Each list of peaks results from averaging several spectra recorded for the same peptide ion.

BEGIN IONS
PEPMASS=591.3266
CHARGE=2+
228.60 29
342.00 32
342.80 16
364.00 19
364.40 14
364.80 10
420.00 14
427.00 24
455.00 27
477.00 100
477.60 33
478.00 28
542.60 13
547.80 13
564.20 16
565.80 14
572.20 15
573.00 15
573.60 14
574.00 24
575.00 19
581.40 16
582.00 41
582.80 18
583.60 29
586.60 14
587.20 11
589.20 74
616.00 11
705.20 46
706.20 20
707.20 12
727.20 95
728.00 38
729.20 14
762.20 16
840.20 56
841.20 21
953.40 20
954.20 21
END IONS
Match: PMIIHLGGTSR
Posterior probability: 99%
Alternatives: none
Chemical formula: C51H88N16O14S | Intensity explained: 54% | Backbone bonds with an ion: 6 of 10 | Order not fixed by the main ion series: H5-L6, G8-R11
Labelled peaks:
b3: 342.00
y7(2+): 364.00
y4: 420.00
a4: 427.00
b4: 455.00
y5: 477.00
y9(2+): 477.60
y10(2+): 542.60
precursor-H2O(2+): 582.00
b6: 705.20
b6 isotope: 706.20
y7: 727.20
b7: 762.20
y8: 840.20
y8 isotope: 841.20
y9: 953.40

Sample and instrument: The sample is from Danio rerio. How were the ions fragmented? By CID. Fragment masses are of low resolution, good to about 0.5 m/z.